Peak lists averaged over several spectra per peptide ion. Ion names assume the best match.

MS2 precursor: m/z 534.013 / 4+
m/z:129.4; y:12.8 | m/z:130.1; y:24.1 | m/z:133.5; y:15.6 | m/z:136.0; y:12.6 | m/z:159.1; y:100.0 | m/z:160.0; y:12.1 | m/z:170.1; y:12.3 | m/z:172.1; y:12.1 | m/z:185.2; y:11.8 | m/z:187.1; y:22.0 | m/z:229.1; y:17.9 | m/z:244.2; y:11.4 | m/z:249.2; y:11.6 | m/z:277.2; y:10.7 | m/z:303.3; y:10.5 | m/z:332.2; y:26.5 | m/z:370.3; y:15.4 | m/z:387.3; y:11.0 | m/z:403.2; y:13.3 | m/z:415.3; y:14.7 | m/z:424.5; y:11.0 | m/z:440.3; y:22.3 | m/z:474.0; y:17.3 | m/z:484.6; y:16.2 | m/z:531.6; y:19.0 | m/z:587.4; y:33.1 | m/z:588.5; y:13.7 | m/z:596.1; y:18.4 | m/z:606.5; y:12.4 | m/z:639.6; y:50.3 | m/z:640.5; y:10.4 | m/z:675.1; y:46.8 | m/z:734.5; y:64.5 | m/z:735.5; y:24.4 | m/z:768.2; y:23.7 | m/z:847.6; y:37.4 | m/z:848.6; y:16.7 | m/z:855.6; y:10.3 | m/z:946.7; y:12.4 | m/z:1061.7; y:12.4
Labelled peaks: [(303.3, "y2 +RK"), (440.3, "y3 +H"), (587.4, "y4 +F"), (734.5, "y5 +F"), (847.6, "y6 +I"), (424.5, "y6(2+)"), (946.7, "y7 +V"), (474.0, "y7(2+)"), (1061.7, "y8 +D"), (531.6, "y8(2+)"), (596.1, "y9(2+) +E"), (639.6, "y10(2+) +S"), (675.1, "y11(2+) +A"), (768.2, "y12(2+) +W"), (172.1, "b2 +NG"), (229.1, "b3 +G"), (415.3, "b4 +W"), (130.1, "y1-17"), (387.3, "a4"), (159.1, "immonium W"), (588.5, "y4 iso1"), (735.5, "y5 iso1"), (848.6, "y6 iso1")]
Peptide: NGGWPSWASEDVIFFHRK - 99%
Modified residues: none | Elemental formula: C100H137N27O26 | Theoretical neutral mass: 2132.0228 Da | Bonds covered: 14 of 17

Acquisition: The sample analysed here came from Zea mays. Fragmented by HCD. MS2 resolution: low (0.5 m/z tolerance).